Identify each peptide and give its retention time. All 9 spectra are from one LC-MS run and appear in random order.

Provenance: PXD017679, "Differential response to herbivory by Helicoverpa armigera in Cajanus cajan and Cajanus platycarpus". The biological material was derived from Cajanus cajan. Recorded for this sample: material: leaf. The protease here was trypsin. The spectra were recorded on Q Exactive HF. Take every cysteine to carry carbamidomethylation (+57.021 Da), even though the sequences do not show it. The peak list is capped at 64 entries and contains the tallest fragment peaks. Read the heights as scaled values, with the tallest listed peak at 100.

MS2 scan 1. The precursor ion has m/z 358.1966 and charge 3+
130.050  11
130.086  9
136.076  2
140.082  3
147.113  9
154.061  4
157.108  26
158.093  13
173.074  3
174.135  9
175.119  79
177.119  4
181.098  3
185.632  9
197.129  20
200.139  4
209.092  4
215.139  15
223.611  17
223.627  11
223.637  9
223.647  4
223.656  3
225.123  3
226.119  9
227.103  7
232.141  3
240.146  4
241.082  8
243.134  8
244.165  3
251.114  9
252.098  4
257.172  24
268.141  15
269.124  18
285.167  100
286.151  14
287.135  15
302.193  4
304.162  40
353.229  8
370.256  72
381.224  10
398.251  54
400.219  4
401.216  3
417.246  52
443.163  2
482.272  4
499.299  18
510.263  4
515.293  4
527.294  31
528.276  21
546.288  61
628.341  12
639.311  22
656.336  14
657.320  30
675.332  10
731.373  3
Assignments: y1+ 175.119, y2+ 304.162, y3+ 417.246, y4+ 546.288, y5+ 675.332, b2+ 285.167, b3+ 398.251, b4+ 527.294, b5+ 656.336, y1-H2O+ 157.108, y1-NH3+ 158.093, y2-H2O+ 286.151, y2-NH3+ 287.135, y3-NH3+ 400.219, y4-H2O+ 528.276, y5-H2O+ 657.320, b2-NH3+ 268.141, b3-NH3+ 381.224, b4-NH3+ 510.263, b5-NH3+ 639.311, a2+ 257.172, a3+ 370.256, a4+ 499.299, a5+ 628.341, int. IE-CO 215.139, int. IE-H2O 225.123, int. IE 243.134
Leading candidate: RQIEELER
Confidence: 0.99
RT: 29.7 min

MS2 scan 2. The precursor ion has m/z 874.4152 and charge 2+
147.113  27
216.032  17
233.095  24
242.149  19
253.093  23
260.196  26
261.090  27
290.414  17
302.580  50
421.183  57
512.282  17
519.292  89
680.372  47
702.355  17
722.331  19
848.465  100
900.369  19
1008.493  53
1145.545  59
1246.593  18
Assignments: y1+ 147.113, y2+ 260.196, y4+ 512.282, y6+ 680.372, y8+ 848.465, y9+ 1008.493, y10+ 1145.545, y11+ 1246.593, b2+ 261.090, b7+ 900.369, b6-H2O+ 722.331, a2+ 233.095, int. IQ 242.149, int. HD 253.093, int. PAHD 421.183
Leading candidate: EMIQTHCPAPAHDIK
Confidence: 0.99
RT: 36.6 min

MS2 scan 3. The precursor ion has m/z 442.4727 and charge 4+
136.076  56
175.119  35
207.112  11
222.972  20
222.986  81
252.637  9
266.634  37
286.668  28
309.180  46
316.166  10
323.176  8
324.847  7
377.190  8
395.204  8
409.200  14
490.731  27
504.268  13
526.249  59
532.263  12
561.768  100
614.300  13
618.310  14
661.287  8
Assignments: y1+ 175.119, y5++ 316.166, y7++ 409.200, y8++ 490.731, y9++ 526.249, y10++ 561.768, y11++ 618.310, b3+ 395.204, b4+ 532.263, b4++ 266.634, b5++ 323.176, y5-NH3+ 614.300, b3-H2O+ 377.190, a4+ 504.268, immonium Y 136.076
Leading candidate: HKEHIAAYGEGNERR
Confidence: 0.99
RT: 16.9 min

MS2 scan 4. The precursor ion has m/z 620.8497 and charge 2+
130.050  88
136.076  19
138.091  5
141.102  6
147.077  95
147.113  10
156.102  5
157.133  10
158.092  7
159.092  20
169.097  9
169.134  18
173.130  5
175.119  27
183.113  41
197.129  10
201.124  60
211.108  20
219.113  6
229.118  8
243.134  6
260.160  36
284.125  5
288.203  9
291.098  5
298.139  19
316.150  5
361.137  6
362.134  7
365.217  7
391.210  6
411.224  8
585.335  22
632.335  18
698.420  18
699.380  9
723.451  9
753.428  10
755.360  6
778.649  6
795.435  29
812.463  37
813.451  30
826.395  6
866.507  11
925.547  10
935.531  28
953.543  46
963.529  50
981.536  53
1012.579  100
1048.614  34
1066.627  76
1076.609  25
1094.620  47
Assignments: y1+ 147.077, y2+ 260.160, y6+ 699.380, y7+ 812.463, y8+ 925.547, y9+ 1012.579, b2+ 229.118, b3+ 316.150, b6+ 698.420, b7+ 813.451, b9+ 981.536, b10+ 1094.620, y1-NH3+ 130.050, y2-NH3+ 243.134, b2-H2O+ 211.108, b3-H2O+ 298.139, b4-H2O+ 411.224, b7-H2O+ 795.435, b9-H2O+ 963.529, b10-H2O+ 1076.609, a2+ 201.124, a9+ 953.543, a10+ 1066.627, int. PA-CO 141.102, int. PA 169.097, int. DPA 284.125
Leading candidate: EVSLLRDPALQ
Confidence: 0.99
RT: 71.0 min

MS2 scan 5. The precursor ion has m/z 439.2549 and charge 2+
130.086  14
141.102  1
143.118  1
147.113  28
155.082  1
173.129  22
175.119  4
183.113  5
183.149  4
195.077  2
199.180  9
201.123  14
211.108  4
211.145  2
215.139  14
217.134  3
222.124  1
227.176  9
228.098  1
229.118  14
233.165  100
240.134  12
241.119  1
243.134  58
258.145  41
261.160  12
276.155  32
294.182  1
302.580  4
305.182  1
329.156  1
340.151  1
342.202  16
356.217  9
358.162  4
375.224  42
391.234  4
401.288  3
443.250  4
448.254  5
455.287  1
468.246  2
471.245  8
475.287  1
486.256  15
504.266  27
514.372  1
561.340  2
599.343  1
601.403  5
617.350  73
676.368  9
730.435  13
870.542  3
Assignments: y1+ 147.113, y2+ 276.155, y3+ 375.224, y4+ 504.266, y5+ 617.350, y6+ 730.435, b2+ 261.160, y1-NH3+ 130.086, y2-H2O+ 258.145, y4-H2O+ 486.256, y5-H2O+ 599.343, a2+ 233.165, int. II-CO 199.180, int. EV-CO 201.123, int. EV-H2O 211.108, int. IE-CO 215.139, int. II 227.176, int. EV 229.118, int. IE 243.134, int. EVE-H2O 340.151, int. IEV 342.202, int. IIE 356.217, int. EVE 358.162, int. IIEV 455.287, int. IEVE 471.245
Leading candidate: FIIEVEK
Confidence: 0.99
RT: 64.1 min

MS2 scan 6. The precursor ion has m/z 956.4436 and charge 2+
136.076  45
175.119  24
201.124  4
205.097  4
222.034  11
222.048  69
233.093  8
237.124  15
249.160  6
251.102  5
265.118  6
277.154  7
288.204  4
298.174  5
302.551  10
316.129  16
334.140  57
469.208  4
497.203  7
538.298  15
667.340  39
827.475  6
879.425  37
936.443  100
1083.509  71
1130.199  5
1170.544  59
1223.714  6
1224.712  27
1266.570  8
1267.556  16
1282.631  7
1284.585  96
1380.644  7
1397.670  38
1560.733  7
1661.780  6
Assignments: y1+ 175.119, y2+ 288.204, y4+ 538.298, y5+ 667.340, y7+ 879.425, y8+ 936.443, y9+ 1083.509, y10+ 1170.544, y11+ 1284.585, y12+ 1397.670, y13+ 1560.733, y14+ 1661.780, b2+ 251.102, y11-H2O+ 1266.570, y11-NH3+ 1267.556, y12-NH3+ 1380.644, b2-H2O+ 233.093, b3-H2O+ 334.140, b4-H2O+ 497.203, int. FG 205.097, int. TY-CO 237.124, int. YL-CO 249.160, int. TY 265.118, int. YL 277.154, immonium Y 136.076
Leading candidate: YSTYLNSFGPDESYLR
Confidence: 0.99
RT: 82.0 min

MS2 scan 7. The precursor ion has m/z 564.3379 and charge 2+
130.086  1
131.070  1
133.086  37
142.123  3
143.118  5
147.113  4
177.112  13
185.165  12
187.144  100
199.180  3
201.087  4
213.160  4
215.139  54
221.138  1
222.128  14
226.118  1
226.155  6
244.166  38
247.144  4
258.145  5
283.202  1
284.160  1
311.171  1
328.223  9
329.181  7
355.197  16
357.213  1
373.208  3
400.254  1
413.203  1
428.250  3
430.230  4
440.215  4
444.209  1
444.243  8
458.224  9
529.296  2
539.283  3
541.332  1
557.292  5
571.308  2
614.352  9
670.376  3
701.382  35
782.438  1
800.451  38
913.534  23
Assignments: y1+ 147.113, y2+ 244.166, y3+ 373.208, y4+ 444.243, y6+ 614.352, y7+ 701.382, y8+ 800.451, y9+ 913.534, b2+ 215.139, b3+ 328.223, y1-NH3+ 130.086, y2-H2O+ 226.155, y3-H2O+ 355.197, y8-H2O+ 782.438, a2+ 187.144, int. IV-CO 185.165, int. AE 201.087, int. IV 213.160, int. SGL 258.145, int. SGLA 329.181, int. IVSG 357.213
Leading candidate: TLIVSGLAEPK
Confidence: 0.99
RT: 66.9 min

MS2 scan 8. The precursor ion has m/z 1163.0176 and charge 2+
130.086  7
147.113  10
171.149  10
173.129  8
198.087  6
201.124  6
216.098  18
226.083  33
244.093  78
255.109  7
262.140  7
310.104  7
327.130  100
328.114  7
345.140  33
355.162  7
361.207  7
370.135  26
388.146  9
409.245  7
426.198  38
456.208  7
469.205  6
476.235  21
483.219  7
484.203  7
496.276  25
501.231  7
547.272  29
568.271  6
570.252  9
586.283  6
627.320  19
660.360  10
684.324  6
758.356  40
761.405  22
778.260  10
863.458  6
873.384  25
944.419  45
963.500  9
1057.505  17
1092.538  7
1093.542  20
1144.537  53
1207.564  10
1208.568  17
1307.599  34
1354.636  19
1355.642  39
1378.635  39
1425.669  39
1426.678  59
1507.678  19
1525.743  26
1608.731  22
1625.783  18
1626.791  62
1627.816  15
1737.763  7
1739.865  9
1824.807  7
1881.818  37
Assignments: y1+ 147.113, y3+ 409.245, y4+ 496.276, y5+ 627.320, y6+ 758.356, y7+ 873.384, y8+ 944.419, y9+ 1057.505, y10+ 1144.537, y11+ 1307.599, y12+ 1378.635, y13+ 1507.678, y14+ 1608.731, y15+ 1737.763, y16+ 1824.807, y17+ 1881.818, b2+ 244.093, b3+ 345.140, b5+ 501.231, y1-NH3+ 130.086, b2-H2O+ 226.083, b3-H2O+ 327.130, b3-NH3+ 328.114, b4-H2O+ 426.198, b5-H2O+ 483.219, b5-NH3+ 484.203, b6-H2O+ 570.252, a2+ 216.098, int. TV-CO 173.129, int. TV 201.124
Leading candidate: NETVGSETEAYSIADMMSYVK
Confidence: 0.99
RT: 99.2 min

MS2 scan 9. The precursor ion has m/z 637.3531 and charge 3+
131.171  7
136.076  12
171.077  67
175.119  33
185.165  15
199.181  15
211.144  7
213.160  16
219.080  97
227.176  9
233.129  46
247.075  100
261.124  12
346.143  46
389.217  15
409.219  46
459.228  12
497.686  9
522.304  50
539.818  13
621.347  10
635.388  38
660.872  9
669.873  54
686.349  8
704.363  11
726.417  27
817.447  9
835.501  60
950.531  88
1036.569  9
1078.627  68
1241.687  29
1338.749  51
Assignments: y1+ 175.119, y3+ 409.219, y4+ 522.304, y5+ 635.388, y7+ 835.501, y8+ 950.531, y9+ 1078.627, y9++ 539.818, y10+ 1241.687, y10++ 621.347, y11+ 1338.749, y11++ 669.873, y12++ 726.417, b2+ 247.075, b3+ 346.143, b4+ 459.228, y11-H2O++ 660.872, a2+ 219.080, int. VI-CO 185.165, int. IL-CO 199.181, int. LP 211.144, int. VI 213.160, int. IL 227.176, int. PY-CO 233.129, int. PY 261.124, int. PYK 389.217, int. PYKDSL 704.363, immonium Y 136.076
Leading candidate: DMVILPYKDSLLLFSR
Confidence: 0.99
RT: 108.6 min